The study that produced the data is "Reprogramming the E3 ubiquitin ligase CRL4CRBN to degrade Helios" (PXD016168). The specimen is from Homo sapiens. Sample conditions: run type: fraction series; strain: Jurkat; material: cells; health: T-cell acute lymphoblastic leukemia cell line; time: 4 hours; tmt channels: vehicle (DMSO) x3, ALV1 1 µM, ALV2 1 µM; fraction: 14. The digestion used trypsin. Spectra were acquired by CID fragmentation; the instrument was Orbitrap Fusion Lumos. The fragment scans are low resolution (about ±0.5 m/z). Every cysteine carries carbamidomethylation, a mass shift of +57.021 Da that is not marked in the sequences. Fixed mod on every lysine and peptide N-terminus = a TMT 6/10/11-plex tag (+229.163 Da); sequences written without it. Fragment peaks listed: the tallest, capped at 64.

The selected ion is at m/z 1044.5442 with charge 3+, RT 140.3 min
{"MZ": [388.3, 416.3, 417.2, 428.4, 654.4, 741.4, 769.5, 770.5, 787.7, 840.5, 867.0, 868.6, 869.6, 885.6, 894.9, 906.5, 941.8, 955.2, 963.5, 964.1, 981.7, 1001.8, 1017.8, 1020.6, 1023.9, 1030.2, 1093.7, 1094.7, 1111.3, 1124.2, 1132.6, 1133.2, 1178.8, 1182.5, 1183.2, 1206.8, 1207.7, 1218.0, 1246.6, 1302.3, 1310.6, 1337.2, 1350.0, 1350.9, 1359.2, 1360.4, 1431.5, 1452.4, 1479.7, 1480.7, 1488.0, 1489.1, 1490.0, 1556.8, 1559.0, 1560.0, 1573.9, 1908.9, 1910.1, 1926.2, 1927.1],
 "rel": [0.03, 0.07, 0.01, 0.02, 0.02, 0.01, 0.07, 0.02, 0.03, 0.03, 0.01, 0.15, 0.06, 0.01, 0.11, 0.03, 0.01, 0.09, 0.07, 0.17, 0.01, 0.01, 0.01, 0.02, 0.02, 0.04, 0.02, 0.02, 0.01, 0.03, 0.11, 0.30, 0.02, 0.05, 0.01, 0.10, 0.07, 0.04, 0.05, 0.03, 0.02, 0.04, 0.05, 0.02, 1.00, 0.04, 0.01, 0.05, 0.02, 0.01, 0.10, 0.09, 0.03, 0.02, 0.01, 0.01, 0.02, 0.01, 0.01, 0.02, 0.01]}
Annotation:
| m/z | ion |
|---|---|
| 428.4 | y3 +RPR |
| 1573.9 | y14 |
| 787.7 | y14^2+ |
| 963.5 | y18^2+ |
| 1132.6 | y21^2+ +PQL |
| 1182.5 | y22^2+ +V |
| 1218.0 | y23^2+ +A |
| 1246.6 | y24^2+ +G |
| 416.3 | b1 +W |
| 769.5 | b5 |
| 868.6 | b6 +V |
| 1093.7 | b8 +PQ |
| 1206.8 | b9 +L |
| 1488.0 | b12 +PPS |
| 1559.0 | b13 +A |
| 388.3 | a1 |
| 840.5 | a6 |
| 417.2 | b1 M+1 |
| 770.5 | b5 M+1 |
| 869.6 | b6 M+1 |
| 1094.7 | b8 M+1 |
| 1207.7 | b9 M+1 |
| 1489.1 | b12 M+1 |
| 1560.0 | b13 M+1 |
Top candidate: WPQGAVPQLPPSAPATSEMTTTPERPR
Certainty: 0.99
Also possible: none in contention
Modifications: only the fixed ones
Chemical formula: C135[13C]4H220N37[15N]O42S
Error: +1.1 ppm
Bonds covered: 10 of 26
Species: Homo sapiens
Stretches of unproven order: P2-Q3, P7-Q8, P10-S12, P14-E24, R25-R27